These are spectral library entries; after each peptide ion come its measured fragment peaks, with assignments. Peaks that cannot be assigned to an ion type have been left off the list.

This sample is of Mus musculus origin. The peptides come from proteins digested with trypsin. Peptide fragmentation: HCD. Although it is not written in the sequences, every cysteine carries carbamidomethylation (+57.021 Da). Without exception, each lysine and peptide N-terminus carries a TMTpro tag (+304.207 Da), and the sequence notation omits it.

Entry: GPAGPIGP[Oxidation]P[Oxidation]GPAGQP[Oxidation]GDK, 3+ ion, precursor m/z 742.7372
```
141.10:2 <int PA-CO>
143.08:8 <int GP[Oxidation]-CO>
169.10:4 <int PA>
171.08:10 <int GP[Oxidation]>
226.12:5 <int PAG>
227.10:3 <int P[Oxidation]P[Oxidation]>
284.12:12 <int GP[Oxidation]P[Oxidation]>
305.21:6 <tag ion>
339.17:3 <int P[Oxidation]GPA>
341.15:7 <int GP[Oxidation]P[Oxidation]G>
354.18:7 <int PAGQ>
362.24:14 <b1>
368.71:24 <y4^2>
423.74:4 <y5-H2O^2>
451.32:20 <y1>
452.21:7 <int P[Oxidation]P[Oxidation]GPA>
502.33:3 <a3>
509.24:11 <int P[Oxidation]P[Oxidation]GPAG>
524.25:6 <int P[Oxidation]GPAGQ>
530.33:20 <b3>
545.30:5 <y8^2>
566.35:6 <y2>
573.81:2 <y9^2>
587.35:65 <b4>
623.37:12 <y3>
630.33:6 <y10^2>
678.34:2 <y11-NH3^2>
684.40:4 <b5>
686.86:39 <y11^2>
715.37:9 <y12^2>
736.42:100 <y4>
769.49:29 <a6>
797.48:47 <b6>
847.45:4 <y5-NH3>
854.51:48 <b7>
864.47:2 <y5>
921.49:11 <y6>
1089.59:6 <y8>
1137.62:7 <b10>
1146.61:5 <y9>
1259.65:7 <y10>
```
Posterior probability: 0.90

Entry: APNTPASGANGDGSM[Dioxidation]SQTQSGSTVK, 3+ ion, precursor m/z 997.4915
```
212.10:3 <int PN>
216.10:5 <int NT>
230.11:5 <int QT>
251.07:3 <int SM[Dioxidation]>
305.21:8 <tag ion>
313.15:5 <int PNT>
317.15:6 <int SQT>
348.26:12 <a1>
376.25:100 <b1>
451.32:89 <y1>
496.79:3 <y7-H2O^2>
498.23:3 <int PASGAN>
550.39:36 <y2>
587.35:19 <b3>
651.44:26 <y3>
660.40:12 <a4>
670.38:8 <b4-H2O>
688.40:76 <b4>
738.47:22 <y4>
795.49:50 <y5>
828.49:5 <a6>
856.49:30 <b6>
864.51:6 <y6-H2O>
882.52:65 <y6>
925.51:4 <b7-H2O>
943.52:19 <b7>
992.57:4 <y7-H2O>
993.55:10 <y7-NH3>
1000.54:9 <b8>
1010.58:20 <y7>
1043.59:3 <a9>
1071.58:20 <b9>
1093.62:4 <y8-H2O>
1111.63:25 <y8>
1143.54:3 <y21-NH3^2>
1152.04:4 <y21^2>
1185.62:16 <b10>
1239.69:3 <y9>
1242.64:3 <b11>
1326.73:5 <y10>
1357.66:9 <b12>
1489.75:3 <y11>
1501.73:3 <b14>
1664.76:4 <b15>
```
Posterior probability: 0.90